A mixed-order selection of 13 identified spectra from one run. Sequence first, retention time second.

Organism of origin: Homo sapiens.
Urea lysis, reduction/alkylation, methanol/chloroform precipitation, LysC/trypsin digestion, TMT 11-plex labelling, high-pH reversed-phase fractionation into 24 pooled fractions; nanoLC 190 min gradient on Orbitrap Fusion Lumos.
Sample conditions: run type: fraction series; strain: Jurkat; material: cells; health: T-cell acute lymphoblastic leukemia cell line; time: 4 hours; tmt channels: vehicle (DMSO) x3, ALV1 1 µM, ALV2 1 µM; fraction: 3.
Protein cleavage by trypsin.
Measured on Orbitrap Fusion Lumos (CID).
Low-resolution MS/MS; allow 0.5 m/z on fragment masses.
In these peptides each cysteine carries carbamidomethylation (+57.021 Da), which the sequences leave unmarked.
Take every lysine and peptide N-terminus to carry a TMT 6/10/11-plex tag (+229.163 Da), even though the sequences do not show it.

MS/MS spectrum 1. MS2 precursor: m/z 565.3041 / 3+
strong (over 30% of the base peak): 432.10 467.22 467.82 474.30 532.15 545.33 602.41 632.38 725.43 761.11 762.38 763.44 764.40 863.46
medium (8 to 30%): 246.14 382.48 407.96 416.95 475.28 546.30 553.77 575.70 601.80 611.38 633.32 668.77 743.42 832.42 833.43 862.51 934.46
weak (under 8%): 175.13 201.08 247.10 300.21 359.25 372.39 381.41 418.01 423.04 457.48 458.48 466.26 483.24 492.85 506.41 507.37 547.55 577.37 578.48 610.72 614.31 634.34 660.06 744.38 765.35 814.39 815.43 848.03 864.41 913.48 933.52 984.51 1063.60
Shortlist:
1. YLAGEVAESADIAR	almost certain
Assigned peaks: 175.13 [y1] | 246.14 [y2] | 359.25 [y3] | 474.30 [y4] | 545.33 [y5] | 632.38 [y6] | 381.41 [y7++] | 832.42 [y8] | 416.95 [y8++] | 466.26 [y9++] | 506.41 [b2] | 577.37 [b3] | 763.44 [b5] | 382.48 [b5++] | 862.51 [b6] | 933.52 [b7] | 467.22 [b7++] | 532.15 [b8++] | 575.70 [b9++] | 668.77 [b11++] | 614.31 [y6-H2O] | 743.42 [y7-H2O] | 814.39 [y8-H2O] | 815.43 [y8-NH3] | 407.96 [y8-H2O++] | 913.48 [y9-H2O] | 601.80 [b10-H2O++]
RT (min): 91.5

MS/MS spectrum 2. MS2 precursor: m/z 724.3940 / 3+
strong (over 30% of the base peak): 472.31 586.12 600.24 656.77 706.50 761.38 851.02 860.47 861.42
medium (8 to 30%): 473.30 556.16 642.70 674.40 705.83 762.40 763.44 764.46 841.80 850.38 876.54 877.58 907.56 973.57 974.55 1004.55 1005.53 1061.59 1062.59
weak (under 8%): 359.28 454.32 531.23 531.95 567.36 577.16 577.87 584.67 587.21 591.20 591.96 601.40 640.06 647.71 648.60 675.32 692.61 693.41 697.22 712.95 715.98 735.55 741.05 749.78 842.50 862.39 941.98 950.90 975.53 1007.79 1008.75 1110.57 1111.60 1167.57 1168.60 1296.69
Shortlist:
1. ELQYLQGHLVSSDLSPR	almost certain
Assigned peaks: 674.40 [y6] | 761.38 [y7] | 860.47 [y8] | 973.57 [y9] | 1110.57 [y10] | 556.16 [y10++] | 1167.57 [y11] | 648.60 [y12++] | 876.54 [b5] | 1004.55 [b6] | 1061.59 [b7] | 656.77 [b9++] | 705.83 [b10++] | 472.31 [y4 or b2] | 600.24 [b8++ or b3] | 850.38 [y15++ or b13++] | 675.32 [y6 isotope] | 762.40 [y7 isotope] | 861.42 [y8 isotope]
RT (min): 108.0

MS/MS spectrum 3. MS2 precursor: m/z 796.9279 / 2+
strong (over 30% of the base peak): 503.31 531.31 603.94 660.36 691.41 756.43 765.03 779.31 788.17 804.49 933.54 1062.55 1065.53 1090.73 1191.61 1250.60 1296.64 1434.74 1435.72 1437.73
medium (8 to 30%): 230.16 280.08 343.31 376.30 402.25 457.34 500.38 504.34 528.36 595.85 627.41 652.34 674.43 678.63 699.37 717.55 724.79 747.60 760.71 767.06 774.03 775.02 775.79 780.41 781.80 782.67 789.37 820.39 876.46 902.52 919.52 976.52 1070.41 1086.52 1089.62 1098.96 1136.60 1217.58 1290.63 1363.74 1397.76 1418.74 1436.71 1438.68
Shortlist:
1. INAYIEEEVQR	almost certain
Assigned peaks: 402.25 [y3] | 531.31 [y4] | 660.36 [y5] | 789.37 [y6] | 902.52 [y7] | 1065.53 [y8] | 1136.60 [y9] | 1250.60 [y10] | 343.31 [b1] | 457.34 [b2] | 528.36 [b3] | 691.41 [b4] | 804.49 [b5] | 933.54 [b6] | 1062.55 [b7] | 1191.61 [b8] | 1290.63 [b9] | 1418.74 [b10] | 674.43 [b4-NH3] | 500.38 [a3] | 788.17 [p-H2O++]
RT (min): 95.7

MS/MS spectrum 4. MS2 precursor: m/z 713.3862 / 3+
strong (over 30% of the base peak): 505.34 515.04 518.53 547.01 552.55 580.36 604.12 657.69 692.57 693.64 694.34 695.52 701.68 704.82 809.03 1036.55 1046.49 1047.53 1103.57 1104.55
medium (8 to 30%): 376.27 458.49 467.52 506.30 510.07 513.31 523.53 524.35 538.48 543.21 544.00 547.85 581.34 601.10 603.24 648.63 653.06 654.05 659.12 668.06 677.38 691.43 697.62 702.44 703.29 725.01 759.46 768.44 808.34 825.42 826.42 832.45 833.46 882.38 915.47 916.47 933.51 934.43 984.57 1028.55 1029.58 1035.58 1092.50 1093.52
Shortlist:
1. AMASLETIGPLMNGM[+15.9949]K	almost certain
Assigned peaks: 376.27 [y1] | 580.36 [y3] | 694.34 [y4] | 825.42 [y5] | 1035.58 [y7] | 1092.50 [y8] | 547.01 [y8++] | 603.24 [y9++] | 654.05 [y10++] | 832.45 [b6] | 933.51 [b7] | 1046.49 [b8] | 1103.57 [b9] | 552.55 [b9++] | 601.10 [b10++] | 657.69 [b11++] | 882.38 [b15++] | 505.34 [y2-H2O] | 915.47 [b7-H2O] | 1028.55 [b8-H2O] | 808.34 [y5-NH3 or b14++] | 581.34 [y3 isotope] | 826.42 [y5 isotope] | 833.46 [b6 isotope] | 916.47 [b7-H2O isotope]
RT (min): 165.5

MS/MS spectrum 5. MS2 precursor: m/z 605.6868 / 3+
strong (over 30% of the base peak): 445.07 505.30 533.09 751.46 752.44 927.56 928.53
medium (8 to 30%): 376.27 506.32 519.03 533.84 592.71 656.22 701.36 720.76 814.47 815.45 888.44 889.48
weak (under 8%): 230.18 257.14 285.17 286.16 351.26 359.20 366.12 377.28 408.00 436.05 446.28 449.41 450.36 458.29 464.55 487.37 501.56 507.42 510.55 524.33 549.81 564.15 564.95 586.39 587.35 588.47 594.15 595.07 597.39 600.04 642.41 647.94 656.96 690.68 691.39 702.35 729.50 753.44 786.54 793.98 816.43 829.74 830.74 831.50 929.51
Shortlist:
1. EVENLLHFVEK	almost certain
Assigned peaks: 376.27 [y1] | 505.30 [y2] | 751.46 [y4] | 888.44 [y5] | 445.07 [y5++] | 701.36 [b4] | 814.47 [b5] | 927.56 [b6] | 533.09 [b7++] | 656.22 [b9++] | 720.76 [b10++] | 487.37 [y2-H2O] | 586.39 [y3-H2O] | 377.28 [y1 isotope] | 506.32 [y2 isotope] | 702.35 [b4 isotope]
RT (min): 158.7

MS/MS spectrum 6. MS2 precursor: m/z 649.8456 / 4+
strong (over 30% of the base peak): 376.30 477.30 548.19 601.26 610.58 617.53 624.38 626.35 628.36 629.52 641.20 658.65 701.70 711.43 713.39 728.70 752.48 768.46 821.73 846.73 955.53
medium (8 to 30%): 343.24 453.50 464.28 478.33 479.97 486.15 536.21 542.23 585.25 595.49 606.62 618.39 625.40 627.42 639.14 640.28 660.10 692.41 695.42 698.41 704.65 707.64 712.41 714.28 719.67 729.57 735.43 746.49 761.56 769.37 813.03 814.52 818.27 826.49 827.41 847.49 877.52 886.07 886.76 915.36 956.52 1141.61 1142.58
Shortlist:
1. IPADSLEWHENLGHGSFTK	almost certain
Assigned peaks: 376.30 [y1] | 477.30 [y2] | 624.38 [y3] | 711.43 [y4] | 768.46 [y5] | 595.49 [y9++] | 660.10 [y10++] | 728.70 [y11++] | 821.73 [y12++] | 548.19 [y12+++] | 886.07 [y13++] | 343.24 [b1] | 626.35 [b4] | 713.39 [b5] | 826.49 [b6] | 955.53 [b7] | 1141.61 [b8] | 704.65 [b10++] | 761.56 [b11++] | 818.27 [b12++] | 846.73 [b13++] | 610.58 [b14+++] | 629.52 [b15+++] | 658.65 [b16+++] | 695.42 [b5-H2O or b10-H2O++] | 752.48 [b11-H2O++ or y18+++] | 478.33 [y2 isotope] | 627.42 [b4 isotope] | 712.41 [y4 isotope] | 714.28 [b5 isotope] | 769.37 [y5 isotope] | 956.52 [b7 isotope] | 1142.58 [b8 isotope]
RT (min): 105.4

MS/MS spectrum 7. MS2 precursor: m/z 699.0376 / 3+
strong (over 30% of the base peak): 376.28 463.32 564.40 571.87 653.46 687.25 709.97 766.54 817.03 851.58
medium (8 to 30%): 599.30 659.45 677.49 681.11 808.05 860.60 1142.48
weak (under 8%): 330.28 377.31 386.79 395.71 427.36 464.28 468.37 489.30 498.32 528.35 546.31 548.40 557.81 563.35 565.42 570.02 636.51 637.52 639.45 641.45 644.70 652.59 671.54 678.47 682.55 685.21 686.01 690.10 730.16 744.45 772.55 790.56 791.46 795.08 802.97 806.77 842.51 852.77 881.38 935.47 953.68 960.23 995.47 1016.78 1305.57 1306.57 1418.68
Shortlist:
1. M[+15.9949]ENFNNFYILTSK	almost certain
Assigned peaks: 376.28 [y1] | 463.32 [y2] | 564.40 [y3] | 677.49 [y4] | 790.56 [y5] | 953.68 [y6] | 881.38 [b5] | 995.47 [b6] | 498.32 [b6++] | 1142.48 [b7] | 571.87 [b7++] | 1305.57 [b8] | 653.46 [b8++] | 1418.68 [b9] | 709.97 [b9++] | 766.54 [b10++] | 817.03 [b11++] | 860.60 [b12++] | 546.31 [y3-H2O] | 659.45 [y4-H2O] | 772.55 [y5-H2O] | 808.05 [b11-H2O++] | 851.58 [b12-H2O++] | 599.30 [y8-NH3++ or y8-H2O++] | 464.28 [y2 isotope] | 565.42 [y3 isotope] | 678.47 [y4 isotope] | 791.46 [y5 isotope] | 1306.57 [b8 isotope]
RT (min): 157.6

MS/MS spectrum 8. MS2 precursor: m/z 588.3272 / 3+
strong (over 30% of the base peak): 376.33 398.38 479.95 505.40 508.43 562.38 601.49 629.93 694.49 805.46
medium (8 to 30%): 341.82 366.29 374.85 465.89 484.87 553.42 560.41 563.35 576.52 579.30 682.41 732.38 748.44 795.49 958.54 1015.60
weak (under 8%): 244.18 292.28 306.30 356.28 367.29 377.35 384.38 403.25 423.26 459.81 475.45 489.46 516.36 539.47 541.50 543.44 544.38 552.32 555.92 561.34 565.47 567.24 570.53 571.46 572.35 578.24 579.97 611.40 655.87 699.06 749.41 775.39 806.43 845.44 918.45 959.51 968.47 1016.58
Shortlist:
1. HPFALYGWGEK	almost certain
Assigned peaks: 376.33 [y1] | 505.40 [y2] | 562.38 [y3] | 748.44 [y4] | 374.85 [y4++] | 805.46 [y5] | 403.25 [y5++] | 968.47 [y6] | 484.87 [y6++] | 541.50 [y7++] | 699.06 [y10++] | 611.40 [b3] | 306.30 [b3++] | 682.41 [b4] | 341.82 [b4++] | 795.49 [b5] | 398.38 [b5++] | 958.54 [b6] | 479.95 [b6++] | 1015.60 [b7] | 508.43 [b7++] | 601.49 [b8++] | 629.93 [b9++] | 694.49 [b10++] | 377.35 [y1 isotope] | 563.35 [y3 isotope] | 749.41 [y4 isotope] | 806.43 [y5 isotope] | 959.51 [b6 isotope] | 1016.58 [b7 isotope]
RT (min): 112.7

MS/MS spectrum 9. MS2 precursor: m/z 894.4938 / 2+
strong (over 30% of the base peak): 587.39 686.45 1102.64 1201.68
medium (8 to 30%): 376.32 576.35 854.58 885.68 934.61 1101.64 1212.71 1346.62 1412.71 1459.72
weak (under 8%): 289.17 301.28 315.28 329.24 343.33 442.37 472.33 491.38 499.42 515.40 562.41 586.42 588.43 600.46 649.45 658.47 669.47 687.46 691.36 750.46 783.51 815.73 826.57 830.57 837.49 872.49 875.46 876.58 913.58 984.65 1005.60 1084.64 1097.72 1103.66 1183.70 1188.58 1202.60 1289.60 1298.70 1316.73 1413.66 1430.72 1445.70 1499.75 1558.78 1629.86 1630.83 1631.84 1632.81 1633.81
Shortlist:
1. IEDVPAPSTSADK	almost certain
Assigned peaks: 376.32 [y1] | 491.38 [y2] | 562.41 [y3] | 649.45 [y4] | 750.46 [y5] | 934.61 [y7] | 1005.60 [y8] | 1102.64 [y9] | 1201.68 [y10] | 1316.73 [y11] | 1445.70 [y12] | 343.33 [b1] | 472.33 [b2] | 587.39 [b3] | 686.45 [b4] | 783.51 [b5] | 854.58 [b6] | 1412.71 [b12] | 1084.64 [y9-H2O] | 1183.70 [y10-H2O] | 1298.70 [y11-H2O] | 315.28 [a1] | 658.47 [a4] | 826.57 [a6] | 885.68 [p-H2O++] | 588.43 [b3 isotope] | 687.46 [b4 isotope] | 1103.66 [y9 isotope] | 1202.60 [y10 isotope] | 1413.66 [b12 isotope]
RT (min): 58.1

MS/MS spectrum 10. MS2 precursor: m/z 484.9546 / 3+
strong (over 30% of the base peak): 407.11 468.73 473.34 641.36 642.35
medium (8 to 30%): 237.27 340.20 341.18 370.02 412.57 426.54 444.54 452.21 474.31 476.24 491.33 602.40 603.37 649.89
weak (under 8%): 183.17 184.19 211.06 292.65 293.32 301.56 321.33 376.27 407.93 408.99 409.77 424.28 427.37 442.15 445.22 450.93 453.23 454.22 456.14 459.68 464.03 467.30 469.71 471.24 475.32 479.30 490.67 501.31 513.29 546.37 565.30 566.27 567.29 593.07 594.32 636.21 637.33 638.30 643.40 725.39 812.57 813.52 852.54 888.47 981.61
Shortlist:
1. DPAQPLEPK	almost certain
Assigned peaks: 376.27 [y1] | 473.34 [y2] | 237.27 [y2++] | 602.40 [y3] | 812.57 [y5] | 407.11 [y5++] | 442.15 [b2] | 513.29 [b3] | 641.36 [b4] | 321.33 [b4++] | 370.02 [b5++] | 426.54 [b6++] | 424.28 [b2-H2O] | 474.31 [y2 isotope]
RT (min): 40.9

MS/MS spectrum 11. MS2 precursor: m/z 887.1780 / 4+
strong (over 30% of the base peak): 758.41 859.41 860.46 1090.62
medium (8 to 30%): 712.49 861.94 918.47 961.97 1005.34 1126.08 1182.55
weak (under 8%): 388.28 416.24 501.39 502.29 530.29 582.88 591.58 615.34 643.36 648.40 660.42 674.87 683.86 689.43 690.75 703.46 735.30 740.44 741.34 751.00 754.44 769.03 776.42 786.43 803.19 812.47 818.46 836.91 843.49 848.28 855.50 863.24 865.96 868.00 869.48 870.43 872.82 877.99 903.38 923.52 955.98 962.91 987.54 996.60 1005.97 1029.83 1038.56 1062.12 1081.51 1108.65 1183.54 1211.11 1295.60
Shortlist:
1. IGTSTSFDSGIAGLSSISQCTSSSQLDETSHR	almost certain
Assigned peaks: 754.44 [y13++] | 818.46 [y14++] | 861.94 [y15++] | 918.47 [y16++] | 961.97 [y17++] | 1005.34 [y18++] | 1062.12 [y19++] | 1090.62 [y20++] | 1126.08 [y21++] | 689.43 [b5] | 776.42 [b6] | 923.52 [b7] | 1038.56 [b8] | 1295.60 [b11] | 712.49 [b13++] | 758.41 [b6-H2O] | 1182.55 [b10 or y22++]
RT (min): 131.2

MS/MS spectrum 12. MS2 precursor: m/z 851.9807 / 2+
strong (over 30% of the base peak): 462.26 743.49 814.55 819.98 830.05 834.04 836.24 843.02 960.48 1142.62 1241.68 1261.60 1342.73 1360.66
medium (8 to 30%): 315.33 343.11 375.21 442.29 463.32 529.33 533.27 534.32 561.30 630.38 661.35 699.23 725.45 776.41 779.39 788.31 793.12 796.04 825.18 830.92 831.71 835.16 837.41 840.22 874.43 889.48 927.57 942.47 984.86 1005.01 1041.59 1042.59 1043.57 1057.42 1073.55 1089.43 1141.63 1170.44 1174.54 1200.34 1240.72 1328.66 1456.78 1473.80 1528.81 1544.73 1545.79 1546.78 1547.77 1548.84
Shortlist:
1. IVSTIAINSAEAER	almost certain
Assigned peaks: 375.21 [y3] | 776.41 [y7] | 889.48 [y8] | 960.48 [y9] | 1073.55 [y10] | 1174.54 [y11] | 1261.60 [y12] | 1360.66 [y13] | 343.11 [b1] | 442.29 [b2] | 529.33 [b3] | 630.38 [b4] | 743.49 [b5] | 814.55 [b6] | 927.57 [b7] | 1041.59 [b8] | 1328.66 [b11] | 1528.81 [b13] | 942.47 [y9-H2O] | 725.45 [b5-H2O] | 315.33 [a1] | 843.02 [p-H2O++]
RT (min): 94.8

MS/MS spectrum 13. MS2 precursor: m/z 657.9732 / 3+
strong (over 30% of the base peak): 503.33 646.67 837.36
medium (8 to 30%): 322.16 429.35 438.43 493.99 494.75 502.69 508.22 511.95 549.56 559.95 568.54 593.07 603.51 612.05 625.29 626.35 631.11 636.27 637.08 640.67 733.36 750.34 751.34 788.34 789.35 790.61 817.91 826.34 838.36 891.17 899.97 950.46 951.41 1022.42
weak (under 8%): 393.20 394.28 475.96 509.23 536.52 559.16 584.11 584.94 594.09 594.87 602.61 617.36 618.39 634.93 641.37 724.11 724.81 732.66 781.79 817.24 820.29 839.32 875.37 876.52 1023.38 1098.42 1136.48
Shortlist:
1. ADSNGNSM[+15.9949]LSNQDAFR	almost certain
Assigned peaks: 322.16 [y2] | 393.20 [y3] | 508.22 [y4] | 636.27 [y5] | 750.34 [y6] | 837.36 [y7] | 950.46 [y8] | 475.96 [y8++] | 549.56 [y9++] | 593.07 [y10++] | 503.33 [b3] | 617.36 [b4] | 788.34 [b6] | 875.37 [b7] | 1022.42 [b8] | 511.95 [b8++] | 568.54 [b9++] | 612.05 [b10++] | 790.61 [b13++] | 826.34 [b14++] | 820.29 [y7-NH3] | 502.69 [b8-H2O++] | 509.23 [y4 isotope] | 618.39 [b4 isotope] | 1023.38 [b8 isotope]
RT (min): 23.5